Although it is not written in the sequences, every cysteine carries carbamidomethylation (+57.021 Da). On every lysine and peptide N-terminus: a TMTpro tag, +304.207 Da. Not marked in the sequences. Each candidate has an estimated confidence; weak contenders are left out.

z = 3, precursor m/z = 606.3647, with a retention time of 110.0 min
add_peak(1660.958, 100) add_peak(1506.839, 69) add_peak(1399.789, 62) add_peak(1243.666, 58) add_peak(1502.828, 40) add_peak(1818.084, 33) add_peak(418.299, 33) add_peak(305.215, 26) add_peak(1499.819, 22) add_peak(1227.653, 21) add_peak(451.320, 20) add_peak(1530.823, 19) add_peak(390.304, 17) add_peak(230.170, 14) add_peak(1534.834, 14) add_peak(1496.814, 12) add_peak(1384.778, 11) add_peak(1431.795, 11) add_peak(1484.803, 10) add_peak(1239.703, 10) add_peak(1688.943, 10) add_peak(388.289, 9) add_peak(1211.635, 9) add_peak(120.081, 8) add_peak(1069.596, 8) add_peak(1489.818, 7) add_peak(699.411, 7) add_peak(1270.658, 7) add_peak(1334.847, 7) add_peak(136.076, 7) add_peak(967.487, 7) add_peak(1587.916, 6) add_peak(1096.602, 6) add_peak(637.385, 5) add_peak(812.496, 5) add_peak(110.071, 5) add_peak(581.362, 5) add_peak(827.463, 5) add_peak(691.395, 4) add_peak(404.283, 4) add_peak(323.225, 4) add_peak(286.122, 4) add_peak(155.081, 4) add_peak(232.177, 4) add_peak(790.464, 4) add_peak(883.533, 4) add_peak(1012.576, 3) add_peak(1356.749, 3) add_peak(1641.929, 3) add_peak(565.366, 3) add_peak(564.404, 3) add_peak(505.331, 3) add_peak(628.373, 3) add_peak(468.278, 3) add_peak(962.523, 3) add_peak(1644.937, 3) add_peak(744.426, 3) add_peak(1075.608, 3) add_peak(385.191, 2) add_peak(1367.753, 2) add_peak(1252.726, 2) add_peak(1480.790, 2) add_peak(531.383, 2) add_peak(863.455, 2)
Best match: IPVQLVFENK + a sodium ion in place of a proton (+21.982 Da) (site open), probability 90%
Protein match: CD109 antigen (Cd109, Q8R422)
Location: 551-560
Organism: Mus musculus
Neutral mass: 1816.072 Da
Matched peaks:
add_peak(1660.958, 100) [?] add_peak(1506.839, 69) [?] add_peak(1399.789, 62) [y9] add_peak(1243.666, 58) [?] add_peak(1502.828, 40) [?] add_peak(1818.084, 33) [?] add_peak(418.299, 33) [b1] add_peak(305.215, 26) [tag ion] add_peak(1499.819, 22) [?] add_peak(1227.653, 21) [?] add_peak(451.320, 20) [y1] add_peak(1530.823, 19) [?] add_peak(390.304, 17) [a1] add_peak(230.170, 14) [?] add_peak(1534.834, 14) [?] add_peak(1496.814, 12) [?] add_peak(1384.778, 11) [?] add_peak(1431.795, 11) [?] add_peak(1484.803, 10) [?] add_peak(1239.703, 10) [?] add_peak(1688.943, 10) [?] add_peak(388.289, 9) [?] add_peak(1211.635, 9) [?] add_peak(120.081, 8) [F immonium] add_peak(1069.596, 8) [?] add_peak(1489.818, 7) [?] add_peak(699.411, 7) [?] add_peak(1270.658, 7) [?] add_peak(1334.847, 7) [?] add_peak(136.076, 7) [?] add_peak(967.487, 7) [?] add_peak(1587.916, 6) [?] add_peak(1096.602, 6) [?] add_peak(637.385, 5) [?] add_peak(812.496, 5) [?] add_peak(110.071, 5) [?] add_peak(581.362, 5) [?] add_peak(827.463, 5) [?] add_peak(691.395, 4) [y9-H2O^2+] add_peak(404.283, 4) [?] add_peak(323.225, 4) [?] add_peak(286.122, 4) [?] add_peak(155.081, 4) [?] add_peak(232.177, 4) [?] add_peak(790.464, 4) [?] add_peak(883.533, 4) [?] add_peak(1012.576, 3) [?] add_peak(1356.749, 3) [?] add_peak(1641.929, 3) [?] add_peak(565.366, 3) [y2] add_peak(564.404, 3) [?] add_peak(505.331, 3) [?] add_peak(628.373, 3) [?] add_peak(468.278, 3) [?] add_peak(962.523, 3) [y5] add_peak(1644.937, 3) [?] add_peak(744.426, 3) [?] add_peak(1075.608, 3) [y6] add_peak(385.191, 2) [?] add_peak(1367.753, 2) [?] add_peak(1252.726, 2) [b8] add_peak(1480.790, 2) [?] add_peak(531.383, 2) [?] add_peak(863.455, 2) [y4]

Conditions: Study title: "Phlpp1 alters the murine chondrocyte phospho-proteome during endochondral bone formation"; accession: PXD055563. Sampled organism(s): Mus musculus. Conditions of this sample: material: chondrocytes; extract: total protein (unenriched); fraction: 08. Digestion was done with trypsin. The mass spectrometer used for acquisition was Orbitrap Fusion Lumos.